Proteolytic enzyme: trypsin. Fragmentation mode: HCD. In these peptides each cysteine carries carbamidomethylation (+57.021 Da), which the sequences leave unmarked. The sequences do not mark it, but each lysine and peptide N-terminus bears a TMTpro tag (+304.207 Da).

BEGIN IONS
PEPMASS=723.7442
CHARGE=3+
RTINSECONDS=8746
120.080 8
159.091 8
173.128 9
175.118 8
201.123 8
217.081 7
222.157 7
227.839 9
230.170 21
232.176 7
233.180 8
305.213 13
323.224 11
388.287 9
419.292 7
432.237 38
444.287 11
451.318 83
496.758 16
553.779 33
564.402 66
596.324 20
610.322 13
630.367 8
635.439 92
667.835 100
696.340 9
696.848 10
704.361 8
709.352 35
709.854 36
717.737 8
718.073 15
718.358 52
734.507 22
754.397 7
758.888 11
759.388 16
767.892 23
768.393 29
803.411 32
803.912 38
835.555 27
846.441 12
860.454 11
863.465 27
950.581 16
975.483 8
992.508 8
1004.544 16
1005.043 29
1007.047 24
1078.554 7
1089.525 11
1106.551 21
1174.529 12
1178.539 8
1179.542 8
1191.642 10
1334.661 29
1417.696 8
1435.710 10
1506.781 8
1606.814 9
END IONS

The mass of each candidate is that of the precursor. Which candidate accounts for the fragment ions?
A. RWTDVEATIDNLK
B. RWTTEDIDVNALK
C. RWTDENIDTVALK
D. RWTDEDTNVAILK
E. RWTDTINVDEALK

The peptide is RWTDENIDTVALK (C). b and y ions with a match: 5 for A, 5 for B, 19 for C, 7 for D and 9 for E.

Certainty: near certain
Assigned peaks:
b8^2: 667.835
y3: 635.439
y1: 451.318
y2: 564.402
b9^2: 718.358
b4^2: 432.237
b11^2 M+1: 803.912
b9-18^2 M+1: 709.854
b9-18^2: 709.352
b6^2: 553.779
b11^2: 803.411
b10^2 M+1: 768.393
b8: 1334.661
y5: 835.555
b4: 863.465
b10^2: 767.892
y4: 734.507
b6: 1106.551
y6: 950.581
b5^2: 496.758
b10-18^2 M+1: 759.388
p-17^3: 718.073
whole tag: 305.213
b7^2: 610.322
b4-17: 846.441
b6-17: 1089.525
b10-18^2: 758.888
b9: 1435.710
internal TV-28: 173.128
p-18^3: 717.737
b9-18: 1417.696
b5: 992.508
internal TV: 201.123
b2-17: 630.367
immonium W: 159.091
b5-17: 975.483
internal TD: 217.081
a6: 1078.554